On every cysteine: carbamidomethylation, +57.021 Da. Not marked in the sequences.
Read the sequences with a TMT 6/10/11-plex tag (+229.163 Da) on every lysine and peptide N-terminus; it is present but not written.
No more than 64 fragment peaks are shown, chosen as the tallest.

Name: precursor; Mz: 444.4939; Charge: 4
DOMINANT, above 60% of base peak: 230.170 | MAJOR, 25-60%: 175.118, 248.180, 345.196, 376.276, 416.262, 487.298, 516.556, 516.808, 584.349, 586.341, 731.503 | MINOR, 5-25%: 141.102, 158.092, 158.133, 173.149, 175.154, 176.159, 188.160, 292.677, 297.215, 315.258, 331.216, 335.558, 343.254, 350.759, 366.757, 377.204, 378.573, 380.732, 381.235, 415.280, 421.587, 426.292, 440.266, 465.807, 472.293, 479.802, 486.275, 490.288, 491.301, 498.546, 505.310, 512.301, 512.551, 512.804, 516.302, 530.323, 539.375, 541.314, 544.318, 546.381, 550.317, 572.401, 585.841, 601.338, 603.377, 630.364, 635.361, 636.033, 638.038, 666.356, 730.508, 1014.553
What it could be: {"M[+15.9949]LLHEGQHPAQLR": 0.99}
Modified residues: oxidation on M1 | Formula: C74[13C]4H128N23[15N]O21S | Monoisotopic mass: 1773.9511 Da | Mass error: -2.6 ppm | Bond coverage: 7 of 12 | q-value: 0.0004 | Source protein: Pyrroline-5-carboxylate reductase 3 (PYCR3, Q53H96) | Observed mass: 1773.946 Da
Ion assignments: 175.118 (y1), 416.262 (y3), 487.298 (y4), 584.349 (y5), 292.677 (y5++), 377.204 (b1), 490.288 (b2), 603.377 (b3), 158.092 (y1-NH3), 426.292 (b2-CH4SO), 539.375 (b3-CH4SO), 230.170 (tag ion)

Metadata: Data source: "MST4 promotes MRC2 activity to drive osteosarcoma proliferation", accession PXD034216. Sample source (organism): Homo sapiens. The sample: strain: SaOS-2; material: osteosarcoma cells; tmt mix: MST4 overexpression and empty vector control, three replicates each. The digest was prepared with trypsin. Spectra from Orbitrap Fusion, fragmentation method HCD.